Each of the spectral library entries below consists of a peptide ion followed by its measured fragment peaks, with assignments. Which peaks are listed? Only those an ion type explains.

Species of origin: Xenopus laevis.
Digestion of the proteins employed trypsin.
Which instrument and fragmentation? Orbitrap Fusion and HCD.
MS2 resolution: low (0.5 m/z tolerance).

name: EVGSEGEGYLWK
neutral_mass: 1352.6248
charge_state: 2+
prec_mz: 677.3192
mz: [129.1,136.1,147.0,201.1,211.1,229.1,333.2,355.2,446.2,852.4,853.4,964.5,1068.4,1125.5]
rel: [547,339,486,1000,201,172,312,119,161,319,186,168,107,415]
assignment: ["y1-H2O","imm(Y)","y1","a2","b2-H2O","b2","y2","b4-H2O","y3","y7","y7 M+1","y8-NH3","y9","y10"]
Confidence: 99%

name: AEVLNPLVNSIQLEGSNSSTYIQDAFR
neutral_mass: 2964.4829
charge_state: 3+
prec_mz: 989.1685
mz: [136.1,175.1,197.1,201.1,300.1,322.1,393.2,394.2,413.2,508.2,527.2,528.0,606.4,636.3,637.3,720.4,749.4,750.4,819.4,820.4,836.4,912.4,950.4,1013.5,1014.5,1037.5,1100.5,1101.6,1187.5,1301.6,1302.7,1388.7,1445.6,1446.7,1520.8,1574.7,1575.7,1687.8,1688.8,1798.9]
rel: [277,303,173,930,1000,321,807,248,287,433,448,149,183,816,345,276,873,281,246,161,408,575,161,590,296,146,861,666,529,456,437,122,744,703,77,345,224,169,102,56]
assignment: ["imm(Y)","y1","y3^2","b2","b3","y2","y3","y3 M+1","b4","y4","b5","b5 M+1","b6-H2O","y5","y5 M+1","b7-NH3","y6","y6 M+1","b8-NH3","b8-NH3 M+1","b8","y7","b9","y8","y8 M+1","b10","y9","y9 M+1","y10","y11","y11 M+1","y12","y13","y13 M+1","b14","y14","y14 M+1","y15","y15 M+1","y16-NH3"]
Confidence: 99%

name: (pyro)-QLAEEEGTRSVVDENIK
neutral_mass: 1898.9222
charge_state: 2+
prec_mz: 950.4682
mz: [129.1,147.1,260.1,296.1,374.2,425.0,485.1,486.1,503.1,609.5,717.2,941.0,1183.4,1184.4,1282.5,1283.6,1397.7,1398.6,1526.5,1640.6,1641.6,1753.7,1754.6]
rel: [174,328,241,114,120,116,60,97,306,203,129,1000,261,84,294,68,375,302,232,359,285,69,63]
assignment: ["y1-H2O","y1","y2","b3","y3","b4","y4-H2O","y4-NH3","y4","y11^2","y6","p-H2O^2","b11","b11 M+1","b12","b12 M+1","b13","b13 M+1","b14","b15","b15 M+1","b16","b16 M+1"]
Confidence: 99%

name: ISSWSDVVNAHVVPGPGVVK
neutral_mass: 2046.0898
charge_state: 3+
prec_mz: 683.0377
mz: [130.0,159.0,173.1,183.1,201.1,246.1,499.3,521.3,587.4,637.0,645.3,653.4,654.4,686.5,743.8,752.4,787.6,851.4,852.4,880.6,924.5,967.5,988.6,1059.5,1173.6,1174.6,1179.5,1272.6,1273.7,1371.8,1573.8]
rel: [336,426,482,256,366,385,85,101,190,221,205,1000,291,316,254,293,825,211,97,272,286,316,303,88,254,109,113,94,82,29,24]
assignment: ["y1-NH3","imm(W)","a2","b2-H2O","b2","y2","y5","b10-H2O^2 or y11-H2O^2","y12^2 or y17^3","y13^2","y19^3","y7","y7 M+1","y14^2","y15^2","y8","y16^2","y9","y9 M+1","y17^2","y18^2","y19^2","y10","b10 or y11","y12","y12 M+1","b11-NH3","y13","y13 M+1","y14","y16"]
Confidence: 99%

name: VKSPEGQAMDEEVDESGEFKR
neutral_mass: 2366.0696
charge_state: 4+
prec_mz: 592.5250
mz: [175.1,285.0,303.1,484.3,598.2,698.3,720.3,723.2,821.4,852.2,853.2,967.3,968.4,1066.4,1306.5,1324.5,1325.6]
rel: [739,538,319,664,883,313,925,747,311,747,319,1000,733,374,85,55,53]
assignment: ["y1","y2-H2O","y2","y8^2","b6","a7","y12^2","y6","y14^2","y7","y7 M+1","y8","y8 M+1","y9","y11-H2O","y11","y11 M+1"]
Confidence: 99%